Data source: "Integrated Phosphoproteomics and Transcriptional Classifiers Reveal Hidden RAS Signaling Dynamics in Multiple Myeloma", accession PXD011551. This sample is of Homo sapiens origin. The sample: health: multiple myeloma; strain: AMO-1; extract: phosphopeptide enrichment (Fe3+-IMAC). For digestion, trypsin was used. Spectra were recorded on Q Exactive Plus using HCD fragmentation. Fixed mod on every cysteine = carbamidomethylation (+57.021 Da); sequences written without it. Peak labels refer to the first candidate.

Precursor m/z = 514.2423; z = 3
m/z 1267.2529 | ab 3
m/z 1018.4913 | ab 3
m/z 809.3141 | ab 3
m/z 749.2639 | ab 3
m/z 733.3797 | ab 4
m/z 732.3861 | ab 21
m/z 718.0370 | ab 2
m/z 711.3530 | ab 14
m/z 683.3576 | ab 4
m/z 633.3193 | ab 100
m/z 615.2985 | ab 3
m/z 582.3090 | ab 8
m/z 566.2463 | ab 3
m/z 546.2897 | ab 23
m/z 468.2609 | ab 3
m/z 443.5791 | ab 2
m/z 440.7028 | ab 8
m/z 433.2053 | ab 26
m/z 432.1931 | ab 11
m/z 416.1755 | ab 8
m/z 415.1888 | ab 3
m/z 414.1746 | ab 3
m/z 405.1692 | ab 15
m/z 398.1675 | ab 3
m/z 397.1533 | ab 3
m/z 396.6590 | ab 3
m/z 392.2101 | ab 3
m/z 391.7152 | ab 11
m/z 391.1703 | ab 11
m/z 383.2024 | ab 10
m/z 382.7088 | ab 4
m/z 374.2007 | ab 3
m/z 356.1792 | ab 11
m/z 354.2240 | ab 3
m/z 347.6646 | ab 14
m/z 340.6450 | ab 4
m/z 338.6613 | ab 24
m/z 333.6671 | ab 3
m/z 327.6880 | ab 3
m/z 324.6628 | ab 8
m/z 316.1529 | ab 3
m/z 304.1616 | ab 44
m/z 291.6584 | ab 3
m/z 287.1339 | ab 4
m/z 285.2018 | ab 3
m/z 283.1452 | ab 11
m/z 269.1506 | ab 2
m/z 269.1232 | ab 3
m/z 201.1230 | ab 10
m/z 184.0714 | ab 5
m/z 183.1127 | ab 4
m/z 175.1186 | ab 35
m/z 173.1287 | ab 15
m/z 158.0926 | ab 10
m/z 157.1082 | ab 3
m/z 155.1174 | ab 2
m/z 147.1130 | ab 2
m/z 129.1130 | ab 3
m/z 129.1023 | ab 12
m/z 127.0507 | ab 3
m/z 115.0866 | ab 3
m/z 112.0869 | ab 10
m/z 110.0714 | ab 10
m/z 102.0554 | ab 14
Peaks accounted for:
102.06 → Imm-E
112.09 → Imm-R-NH3
129.11 → a1
157.11 → y1-H2O
158.09 → y1-NH3
173.13 → internal SI-CO
175.12 → y1
183.11 → internal SI-H2O
201.12 → internal SI
285.20 → b2
287.13 → y2-NH3
291.66 → b6-H3PO4++
304.16 → y2
340.65 → b6++
354.22 → b3-H3PO4
356.18 → b7-H3PO4++
396.66 → b7-NH3++
405.17 → b7++
415.19 → y3-H2O
416.18 → y3-NH3
433.21 → y3
468.26 → b5-H3PO4
546.29 → y4
566.25 → b5
582.31 → b6-H3PO4
615.30 → y5-H2O
633.32 → y5
711.35 → b7-H3PO4
732.39 → y6
809.31 → b7
First choice: RKS(ph)GGNEVSIEER
Certainty: 0.99
Modifications: phosphorylation on S3
Monoisotopic mass: 1539.7042 Da
Precursor mass error: +0.5 ppm
Intensity explained: 67%
Bond coverage: 9 of 12
Residues the ladder does not order: R1-K2, S3-G5